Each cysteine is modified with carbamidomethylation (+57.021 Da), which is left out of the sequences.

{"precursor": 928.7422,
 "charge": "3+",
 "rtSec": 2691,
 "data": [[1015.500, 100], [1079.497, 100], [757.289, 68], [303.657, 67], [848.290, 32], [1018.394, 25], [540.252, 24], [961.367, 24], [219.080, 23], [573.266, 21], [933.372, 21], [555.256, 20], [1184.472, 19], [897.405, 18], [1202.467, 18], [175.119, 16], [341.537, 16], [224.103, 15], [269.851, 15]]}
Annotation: y1 +R at 175.119; y10 at 1079.497; y10^2+ at 540.252; b2 +SM at 219.080; b7 at 848.290; b8 +I at 961.367; b9 +G at 1018.394; y10-CH4SO at 1015.500; b11-H2O at 1184.472; a8 at 933.372
Hits:
#1 SMDHFDDIGPSVVM[Oxidation]ASPGMM[Oxidation]QSGLSR (50%)
#2 SMDHFDDIGPSVVM[Oxidation]ASPGM[Oxidation]MQSGLSR (40%)
Measured neutral mass: 2783.205 Da

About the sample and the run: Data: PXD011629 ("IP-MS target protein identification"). Sample details: material: SDS-PAGE gel band of immunoprecipitate; treatment: immunoprecipitation with monoclonal antibody; extract: antibody pull-down, in-gel digest. Proteolysis: trypsin. The peptide ions were fragmented by HCD.